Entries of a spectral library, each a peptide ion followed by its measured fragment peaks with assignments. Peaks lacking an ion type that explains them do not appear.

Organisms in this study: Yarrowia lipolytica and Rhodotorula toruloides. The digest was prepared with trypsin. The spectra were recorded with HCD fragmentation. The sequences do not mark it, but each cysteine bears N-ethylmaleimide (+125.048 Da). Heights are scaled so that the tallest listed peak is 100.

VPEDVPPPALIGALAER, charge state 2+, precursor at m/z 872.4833
169.132	2	a2
175.117	2	y1
197.127	2	b2
227.101	2	int PE
342.129	10	int PED
413.199	3	a4
441.197	24	b4
512.271	16	a5
540.265	26	b5
554.329	9	y11++
602.855	57	y12++
616.334	2	y6
637.313	2	b6
652.395	2	y13++
822.955	4	y16++
842.497	1	y8
863.479	4	prec-H2O++
1010.595	7	y10
1107.649	16	y11
1204.702	100	y12
1303.772	4	y13
1418.796	2	y14
P(correct): 0.99

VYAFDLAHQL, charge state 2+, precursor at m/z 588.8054
110.070	6	imm(H)
120.080	7	imm(F)
136.075	50	imm(Y)
207.112	4	int YA-CO
209.101	2	int AH
235.108	4	int YA
235.143	100	a2
242.147	2	y2-H2O
243.133	4	y2-NH3
260.160	2	y2
263.138	50	b2
266.124	4	int HQ
322.184	3	int LAH
334.137	3	int AFD
334.175	20	b3
397.219	28	y3
437.215	4	int DLAH
450.243	3	y4-H2O
468.256	9	y4
539.267	2	y9++
581.339	10	y5
696.366	24	y6
826.406	3	y7-NH3
843.435	40	y7
896.460	3	y8-H2O
897.451	6	y8-NH3
914.472	96	y8
1077.534	20	y9
P(correct): 0.99

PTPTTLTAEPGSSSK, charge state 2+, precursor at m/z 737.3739
129.101	10	y1-H2O
171.112	30	a2
199.107	38	b2
562.281	52	y6
629.322	30	y13-H2O++
638.324	100	y13++
691.325	19	y7
762.368	23	y8
863.407	66	y9
976.502	21	y10
1077.542	36	y11
1275.633	63	y13
P(correct): 0.99

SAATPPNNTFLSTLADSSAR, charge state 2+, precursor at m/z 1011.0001
159.075	2	b2
173.091	1	int AT
175.119	1	y1
230.113	4	b3
331.161	3	b4
410.202	1	b5-H2O
420.219	4	y4
535.250	1	y5
719.365	1	y7
797.391	2	y15++
820.413	2	y8
836.913	3	y16-H2O++
837.411	4	y16-NH3++
845.923	100	y16++
896.446	6	y17++
907.451	4	y9
1001.993	2	prec-H2O++
1020.537	4	y10
1167.599	4	y11
1268.646	2	y12
1382.698	1	y13
1593.782	6	y15
1690.835	10	y16
P(correct): 0.99

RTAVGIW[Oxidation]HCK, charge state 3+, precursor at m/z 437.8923
110.070	20	imm(H)
129.101	7	y1-H2O
130.086	7	y1-NH3
143.117	8	int AV-CO
147.112	14	y1
157.096	3	int VG
159.091	3	imm(W)
171.112	3	int AV
256.615	3	y3++
258.153	3	b2
301.197	9	a3
329.193	44	b3
340.140	20	int W[Oxidation]H
357.161	3	y2-H2O
357.655	25	y4++
366.123	13	int HC
375.169	26	y2
400.267	11	a4
414.200	4	y5++
428.262	15	b4
431.891	8	prec-H2O+++
442.707	8	y6++
457.287	9	a5
469.258	4	b8++
485.283	100	b5
512.227	32	y3
568.199	11	int W[Oxidation]HC
570.372	26	a6
598.367	39	b6
696.293	9	y4-H2O
714.302	53	y4
772.447	4	a7
800.438	10	b7
827.384	4	y5
884.407	22	y6
P(correct): 0.90